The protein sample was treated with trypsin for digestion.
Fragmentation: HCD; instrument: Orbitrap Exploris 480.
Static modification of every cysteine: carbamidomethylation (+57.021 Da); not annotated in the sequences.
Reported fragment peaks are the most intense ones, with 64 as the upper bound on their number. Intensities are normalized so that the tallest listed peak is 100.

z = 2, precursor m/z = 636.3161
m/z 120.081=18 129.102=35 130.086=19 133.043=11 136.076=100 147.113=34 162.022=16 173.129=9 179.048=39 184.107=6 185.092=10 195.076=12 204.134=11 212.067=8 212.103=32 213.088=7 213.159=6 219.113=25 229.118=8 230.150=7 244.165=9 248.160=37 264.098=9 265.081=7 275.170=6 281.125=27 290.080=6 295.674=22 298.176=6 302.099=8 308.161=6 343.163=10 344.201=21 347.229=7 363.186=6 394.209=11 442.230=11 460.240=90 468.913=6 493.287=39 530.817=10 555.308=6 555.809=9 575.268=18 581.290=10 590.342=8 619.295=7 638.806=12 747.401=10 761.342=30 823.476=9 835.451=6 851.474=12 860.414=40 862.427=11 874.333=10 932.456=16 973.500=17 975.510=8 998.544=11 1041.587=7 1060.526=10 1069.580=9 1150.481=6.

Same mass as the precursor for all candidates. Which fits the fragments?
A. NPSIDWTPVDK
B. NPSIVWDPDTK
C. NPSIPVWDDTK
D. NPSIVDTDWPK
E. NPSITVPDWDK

NPSIVWDPDTK, candidate B.

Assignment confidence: 0.99
Fragment matches: y1 (147.113) | y2 (248.160) | y3 (363.186) | y4 (460.240) | y5 (575.268) | y6 (761.342) | y7 (860.414) | y8 (973.500) | y9 (1060.526) | b2 (212.103) | y1-H2O (129.102) | y1-NH3 (130.086) | y2-H2O (230.150) | y4-H2O (442.230) | b2-NH3 (195.076) | b3-H2O (281.125) | b4-H2O (394.209) | a2 (184.107) | internal PSI (298.176)